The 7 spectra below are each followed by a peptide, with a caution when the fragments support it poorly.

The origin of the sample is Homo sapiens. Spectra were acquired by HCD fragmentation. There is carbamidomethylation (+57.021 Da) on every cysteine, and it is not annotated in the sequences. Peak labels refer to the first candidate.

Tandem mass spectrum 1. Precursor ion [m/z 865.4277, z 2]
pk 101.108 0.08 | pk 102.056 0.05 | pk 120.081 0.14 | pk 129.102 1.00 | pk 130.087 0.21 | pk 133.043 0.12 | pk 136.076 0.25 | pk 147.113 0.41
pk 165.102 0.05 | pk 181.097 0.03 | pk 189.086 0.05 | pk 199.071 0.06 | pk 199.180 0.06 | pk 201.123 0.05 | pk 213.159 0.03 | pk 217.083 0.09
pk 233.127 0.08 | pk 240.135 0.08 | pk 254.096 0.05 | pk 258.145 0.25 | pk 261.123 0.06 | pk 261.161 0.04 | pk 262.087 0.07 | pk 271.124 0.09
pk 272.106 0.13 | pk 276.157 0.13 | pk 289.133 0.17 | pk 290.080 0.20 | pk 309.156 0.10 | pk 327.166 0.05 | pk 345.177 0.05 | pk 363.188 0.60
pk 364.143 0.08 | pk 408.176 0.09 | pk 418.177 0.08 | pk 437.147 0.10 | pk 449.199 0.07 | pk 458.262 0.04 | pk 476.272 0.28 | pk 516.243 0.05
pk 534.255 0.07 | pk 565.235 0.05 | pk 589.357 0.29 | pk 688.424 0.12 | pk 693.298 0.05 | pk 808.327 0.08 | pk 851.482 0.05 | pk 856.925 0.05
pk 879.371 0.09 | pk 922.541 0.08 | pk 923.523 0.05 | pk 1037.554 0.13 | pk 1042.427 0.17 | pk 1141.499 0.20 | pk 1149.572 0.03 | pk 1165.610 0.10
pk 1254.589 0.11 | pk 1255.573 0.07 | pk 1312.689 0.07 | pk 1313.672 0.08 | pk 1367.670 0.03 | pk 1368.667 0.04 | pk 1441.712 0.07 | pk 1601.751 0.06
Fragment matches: y1 +K 147.113 | y2 +E 276.157 | y3 +S 363.188 | y4 +L 476.272 | y5 +L 589.357 | y6 +V 688.424 | y7 +Y 851.482 | y8 +A 922.541 | y9 +D 1037.554 | y10 +Q 1165.610 | y11 +F 1312.689 | y12 +E 1441.712 | y13 +C 1601.751 | b2 +KC 289.133 | b3 +E 418.177 | b4 +F 565.235 | b5 +Q 693.298 | b6 +D 808.327 | b7 +A 879.371 | b8 +Y 1042.427 | b9 +V 1141.499 | b10 +L 1254.589 | b11 +L 1367.670 | y1-H2O 129.102 | y1-NH3 130.087 | y2-H2O 258.145 | y3-H2O 345.177 | y4-H2O 458.262 | b2-H2O 271.124 | b2-NH3 272.106 | a1 101.108 | parent-NH3^2 856.925 | internal SE-CO 189.086 | internal SE-H2O 199.071 | internal LS 201.123 | internal VL 213.159 | internal SE 217.083 | internal CE-CO 262.087 | internal CE 290.080 | internal CEF 437.147 | immonium E 102.056 | immonium F 120.081 | immonium C(cam) 133.043 | immonium Y 136.076 | b11 13C 1368.667
Candidates, best first:
1) KCEFQDAYVLLSEK [99%]
Mods: only the fixed ones | Calculated monoisotopic mass: 1728.8393 Da | Bonds covered: 13 of 13 | Protein: 60 kDa heat shock protein, mitochondrial (HSPD1, P10809) | Organism: Homo sapiens

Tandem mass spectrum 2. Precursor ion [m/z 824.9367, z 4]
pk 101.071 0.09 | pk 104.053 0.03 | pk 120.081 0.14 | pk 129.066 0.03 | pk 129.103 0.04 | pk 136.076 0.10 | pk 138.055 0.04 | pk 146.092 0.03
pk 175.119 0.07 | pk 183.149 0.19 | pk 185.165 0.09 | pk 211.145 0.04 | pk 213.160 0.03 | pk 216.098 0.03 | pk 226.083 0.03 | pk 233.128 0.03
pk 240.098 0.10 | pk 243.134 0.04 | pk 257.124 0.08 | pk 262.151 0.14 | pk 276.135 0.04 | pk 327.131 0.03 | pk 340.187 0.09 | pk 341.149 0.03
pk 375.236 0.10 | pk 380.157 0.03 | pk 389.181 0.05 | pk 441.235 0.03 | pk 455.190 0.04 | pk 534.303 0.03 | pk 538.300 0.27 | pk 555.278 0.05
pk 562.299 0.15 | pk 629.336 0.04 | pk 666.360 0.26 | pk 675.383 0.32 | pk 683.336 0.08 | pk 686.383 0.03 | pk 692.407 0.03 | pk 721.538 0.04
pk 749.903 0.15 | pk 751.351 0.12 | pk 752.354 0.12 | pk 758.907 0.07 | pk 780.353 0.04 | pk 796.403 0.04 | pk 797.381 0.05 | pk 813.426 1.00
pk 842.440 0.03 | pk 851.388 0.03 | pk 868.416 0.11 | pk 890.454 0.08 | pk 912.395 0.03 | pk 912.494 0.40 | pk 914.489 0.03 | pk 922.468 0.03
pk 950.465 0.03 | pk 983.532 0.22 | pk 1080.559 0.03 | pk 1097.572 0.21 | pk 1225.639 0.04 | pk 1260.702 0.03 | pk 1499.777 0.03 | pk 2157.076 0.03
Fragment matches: y1 +R 175.119 | y2 +S 262.151 | y3 +I 375.236 | y4 +Y 538.300 | y5 +Q 666.360 | y6 +F 813.426 | y7 +V 912.494 | y8 +A 983.532 | y9 +N 1097.572 | y10 +Q 1225.639 | y15^2 890.454 | b5 629.336 | y6-NH3 796.403 | b3-H2O 327.131 | b11-NH3^2 686.383 | internal PI-CO 183.149 | internal PI 211.145 | internal TN 216.098 | internal LE 243.134 | internal FQ 276.135 | internal LEP 340.187 | internal PIET 441.235 | internal PIETN 555.278 | internal REYI 562.299 | internal PIETNQ 683.336 | immonium Q 101.071 | immonium F 120.081 | immonium Y 136.076
Candidates, best first:
1) [Carbamyl]-SVDKREYIIKLEPIETNQNAVFQYISR [90%]
Mods: carbamylation on the N-terminus | Calculated monoisotopic mass: 3295.7201 Da | Bonds covered: 12 of 26 | Protein: Zinc finger protein 800 (ZNF800, Q2TB10) | Organism: Homo sapiens

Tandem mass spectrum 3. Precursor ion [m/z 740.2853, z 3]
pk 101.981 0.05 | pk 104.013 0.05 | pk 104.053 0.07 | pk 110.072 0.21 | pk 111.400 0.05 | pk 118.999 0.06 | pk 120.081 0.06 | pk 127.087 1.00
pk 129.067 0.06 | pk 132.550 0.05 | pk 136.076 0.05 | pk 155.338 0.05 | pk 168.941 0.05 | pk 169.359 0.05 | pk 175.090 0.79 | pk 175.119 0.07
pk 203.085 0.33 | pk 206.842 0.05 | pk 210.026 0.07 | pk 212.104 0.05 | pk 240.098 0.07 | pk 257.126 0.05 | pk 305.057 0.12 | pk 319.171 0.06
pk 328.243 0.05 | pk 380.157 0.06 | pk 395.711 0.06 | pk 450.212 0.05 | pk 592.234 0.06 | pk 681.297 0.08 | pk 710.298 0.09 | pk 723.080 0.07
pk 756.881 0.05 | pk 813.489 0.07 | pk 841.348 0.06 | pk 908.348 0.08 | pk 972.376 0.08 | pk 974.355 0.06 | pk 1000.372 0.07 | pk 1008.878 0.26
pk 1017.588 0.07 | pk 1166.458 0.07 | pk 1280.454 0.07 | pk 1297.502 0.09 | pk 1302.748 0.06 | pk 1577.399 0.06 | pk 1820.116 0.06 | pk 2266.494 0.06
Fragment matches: y1 +R 175.119 | y3 +GS 319.171 | y4 +M 450.212 | y6 +EM 710.298 | y7 +M 841.348 | y8 +M 972.376 | y10 +GH 1166.458 | y11 +M 1297.502 | y16^2 908.348 | y18^2 +SN 1008.878 | b2 +AM 203.085 | y18-NH3^2 1000.372 | a2 175.090 | immonium M 104.053 | immonium H 110.072
Candidates, best first:
1) AMSNGN[Deamidated]MNTMGHMMEMMGSR [40%]
2) AMSNGNMN[Deamidated]TMGHMMEMMGSR [35%]
3) AMSN[Deamidated]GNMNTMGHMMEMMGSR [25%]
Protein: Cyclic AMP-responsive element-binding protein 5 (CREB5, Q02930) | Organism: Homo sapiens

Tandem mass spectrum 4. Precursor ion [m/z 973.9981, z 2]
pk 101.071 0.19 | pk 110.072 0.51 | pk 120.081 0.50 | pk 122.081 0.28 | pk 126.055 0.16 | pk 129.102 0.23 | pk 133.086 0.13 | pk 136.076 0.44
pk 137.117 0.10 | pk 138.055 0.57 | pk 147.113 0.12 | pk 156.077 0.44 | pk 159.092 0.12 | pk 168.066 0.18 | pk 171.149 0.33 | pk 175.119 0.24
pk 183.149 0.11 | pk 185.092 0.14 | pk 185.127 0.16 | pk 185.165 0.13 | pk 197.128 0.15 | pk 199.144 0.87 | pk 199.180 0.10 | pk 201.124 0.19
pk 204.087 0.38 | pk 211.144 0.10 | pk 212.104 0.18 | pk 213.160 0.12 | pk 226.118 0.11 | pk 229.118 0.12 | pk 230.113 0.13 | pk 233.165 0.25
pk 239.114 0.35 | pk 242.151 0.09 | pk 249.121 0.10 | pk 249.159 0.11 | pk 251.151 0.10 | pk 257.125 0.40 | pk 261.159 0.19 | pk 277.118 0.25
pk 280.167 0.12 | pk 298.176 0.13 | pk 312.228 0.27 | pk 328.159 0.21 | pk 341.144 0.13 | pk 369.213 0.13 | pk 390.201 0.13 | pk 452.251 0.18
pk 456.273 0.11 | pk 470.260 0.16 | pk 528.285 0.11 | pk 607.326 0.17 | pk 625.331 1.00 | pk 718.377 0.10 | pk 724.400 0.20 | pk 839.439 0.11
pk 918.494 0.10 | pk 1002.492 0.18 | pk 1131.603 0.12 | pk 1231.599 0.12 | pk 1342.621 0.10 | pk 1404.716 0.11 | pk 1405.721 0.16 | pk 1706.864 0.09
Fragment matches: y1 +H 156.077 | y2 +T 257.125 | y3 +A 328.159 | y6 +PSL 625.331 | y7 +V 724.400 | y9 +YD 1002.492 | y11 +TQ 1231.599 | b2 +VV 199.144 | b3 +I 312.228 | y2-H2O 239.114 | y6-H2O 607.326 | y12-NH3 1342.621 | a2 171.149 | internal PS 185.092 | internal LA 185.127 | internal VI-CO 185.165 | internal VP 197.128 | internal SL 201.124 | internal QT-H2O 212.104 | internal VI 213.160 | internal QT 230.113 | internal IF-CO 233.165 | internal FE-CO 249.121 | internal IF 261.159 | internal FE 277.118 | internal PSL-H2O 280.167 | internal PSL 298.176 | internal PSLA 369.213 | internal IFE 390.201 | internal PSLAT 470.260 | immonium Q 101.071 | immonium H 110.072 | immonium F 120.081 | immonium Y 136.076
Candidates, best first:
1) VVIFEQTQYDVPSLATH [99%]
Mods: none | Calculated monoisotopic mass: 1945.9785 Da | Bonds covered: 9 of 16 | Protein: Grainyhead-like protein 2 homolog (GRHL2, Q6ISB3) | Organism: Homo sapiens

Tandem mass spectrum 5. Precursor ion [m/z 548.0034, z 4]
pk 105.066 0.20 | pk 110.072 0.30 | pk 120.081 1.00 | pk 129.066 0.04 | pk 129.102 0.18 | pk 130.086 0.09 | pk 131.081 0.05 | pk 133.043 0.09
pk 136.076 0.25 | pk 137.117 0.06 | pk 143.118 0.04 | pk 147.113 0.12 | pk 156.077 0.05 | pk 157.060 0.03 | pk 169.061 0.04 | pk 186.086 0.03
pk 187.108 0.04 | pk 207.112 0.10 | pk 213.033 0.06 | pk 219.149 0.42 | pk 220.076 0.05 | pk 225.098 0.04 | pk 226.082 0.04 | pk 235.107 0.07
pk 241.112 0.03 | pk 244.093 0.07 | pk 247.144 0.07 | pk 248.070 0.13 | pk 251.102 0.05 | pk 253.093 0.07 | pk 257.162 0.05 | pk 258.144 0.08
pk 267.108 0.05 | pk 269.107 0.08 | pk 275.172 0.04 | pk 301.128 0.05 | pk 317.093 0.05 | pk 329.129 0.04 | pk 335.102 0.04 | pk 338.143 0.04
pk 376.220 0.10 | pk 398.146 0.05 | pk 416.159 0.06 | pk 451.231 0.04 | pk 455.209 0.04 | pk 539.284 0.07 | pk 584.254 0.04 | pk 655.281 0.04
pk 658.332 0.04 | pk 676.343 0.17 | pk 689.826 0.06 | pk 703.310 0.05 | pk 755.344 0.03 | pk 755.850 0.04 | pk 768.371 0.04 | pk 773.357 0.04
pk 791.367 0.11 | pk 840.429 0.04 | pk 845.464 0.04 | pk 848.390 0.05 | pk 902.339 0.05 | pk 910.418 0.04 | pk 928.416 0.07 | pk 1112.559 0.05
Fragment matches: y1 +K 147.113 | y2 +Q 275.172 | y3 +T 376.220 | y4 +Y 539.284 | y5 +H 676.343 | y6 +N[Deamidated] 791.367 | y7 +H 928.416 | y9 +AL 1112.559 | y11^2 +HE 689.826 | y12^2 +M 755.344 | y14^2 +SV 848.390 | b2 +VF 247.144 | y1-H2O 129.102 | y1-NH3 130.086 | y2-H2O 257.162 | y2-NH3 258.144 | y5-H2O 658.332 | y6-H2O 773.357 | y7-H2O 910.418 | a2 219.149 | internal SV 187.108 | internal FS-CO 207.112 | internal SC-CO 220.076 | internal HN[Deamidated]-CO 225.098 | internal FS 235.107 | internal MH-CO 241.112 | internal SC 248.070 | internal HN[Deamidated] 253.093 | internal HE 267.108 | internal MH 269.107 | internal HY 301.128 | internal SCS-H2O 317.093 | internal SCS 335.102 | internal HEA 338.143 | internal MHE 398.146 | internal N[Deamidated]HY 416.159 | internal HEAL 451.231 | internal SVMH 455.209 | immonium H 110.072 | immonium F 120.081 | immonium C(cam) 133.043 | immonium Y 136.076 | y12^2 13C 755.850
Candidates, best first:
1) VFSCSVMHEALHN[Deamidated]HYTQK [99%]
Mods: deamidation on N13 | Calculated monoisotopic mass: 2187.9830 Da | Bonds covered: 12 of 17

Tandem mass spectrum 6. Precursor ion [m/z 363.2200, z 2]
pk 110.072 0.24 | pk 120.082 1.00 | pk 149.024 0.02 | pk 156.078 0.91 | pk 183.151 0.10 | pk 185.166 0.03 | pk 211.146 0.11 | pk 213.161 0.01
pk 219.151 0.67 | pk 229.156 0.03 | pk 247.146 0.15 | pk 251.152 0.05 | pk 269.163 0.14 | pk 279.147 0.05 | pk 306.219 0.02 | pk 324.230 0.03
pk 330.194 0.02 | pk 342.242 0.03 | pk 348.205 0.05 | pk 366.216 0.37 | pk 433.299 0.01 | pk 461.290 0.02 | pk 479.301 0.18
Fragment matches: y1 +H 156.078 | y2 +L 269.163 | y3 +P 366.216 | y4 +I 479.301 | b2 +FV 247.146 | y2-H2O 251.152 | y3-H2O 348.205 | y4-H2O 461.290 | a2 219.151 | internal IP-CO 183.151 | internal VI-CO 185.166 | internal IP 211.146 | internal VI 213.161 | internal IPL 324.230 | immonium H 110.072 | immonium F 120.082
Candidates, best first:
1) FVIPLH [90%]
Mods: none | Calculated monoisotopic mass: 724.4272 Da | Bonds covered: 4 of 5

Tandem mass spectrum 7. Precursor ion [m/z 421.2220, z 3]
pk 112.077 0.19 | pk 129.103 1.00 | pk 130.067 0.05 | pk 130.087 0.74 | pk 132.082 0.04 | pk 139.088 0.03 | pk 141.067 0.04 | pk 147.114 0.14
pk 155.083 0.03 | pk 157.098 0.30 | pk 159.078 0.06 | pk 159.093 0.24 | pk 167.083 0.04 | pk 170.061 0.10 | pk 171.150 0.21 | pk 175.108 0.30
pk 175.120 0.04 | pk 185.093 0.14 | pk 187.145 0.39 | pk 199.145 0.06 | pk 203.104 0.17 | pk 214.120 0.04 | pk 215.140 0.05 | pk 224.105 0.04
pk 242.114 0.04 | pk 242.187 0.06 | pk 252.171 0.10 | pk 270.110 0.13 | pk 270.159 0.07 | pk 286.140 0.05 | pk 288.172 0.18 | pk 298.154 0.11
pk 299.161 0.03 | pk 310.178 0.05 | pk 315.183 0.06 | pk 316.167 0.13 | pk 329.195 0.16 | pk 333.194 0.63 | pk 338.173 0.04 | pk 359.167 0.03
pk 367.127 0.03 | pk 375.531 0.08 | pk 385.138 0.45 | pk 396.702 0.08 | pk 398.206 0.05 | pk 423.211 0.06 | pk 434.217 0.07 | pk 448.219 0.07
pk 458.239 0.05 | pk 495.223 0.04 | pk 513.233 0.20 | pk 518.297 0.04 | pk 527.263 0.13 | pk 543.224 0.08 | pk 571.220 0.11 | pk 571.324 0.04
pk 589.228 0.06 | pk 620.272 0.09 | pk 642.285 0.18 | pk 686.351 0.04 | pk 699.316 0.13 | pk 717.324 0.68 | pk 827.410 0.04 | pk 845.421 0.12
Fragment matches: y1 +K 147.114 | y2 +W 333.194 | y3 +D 448.219 | y5 +GD 620.272 | y6 +P 717.324 | y6^2 359.167 | y7 +K 845.421 | y7^2 423.211 | b2 +TT 203.104 | y1-H2O 129.103 | y1-NH3 130.087 | y2-H2O 315.183 | y2-NH3 316.167 | y6-H2O 699.316 | y7-H2O 827.410 | b2-H2O 185.093 | b3-H2O 286.140 | a2 175.108 | internal PG 155.083 | internal TI-CO 187.145 | internal TI 215.140 | internal IK 242.187 | internal PGD 270.110 | internal PGDD 385.138 | internal KPGD 398.206 | internal PGDDW 571.220 | immonium W 159.093
Candidates, best first:
1) TTTIKPGDDWK [99%]
Mods: none | Calculated monoisotopic mass: 1260.6350 Da | Bonds covered: 7 of 10 | Protein: Probable ATP-dependent RNA helicase DDX6 (DDX6, P26196) | Organism: Homo sapiens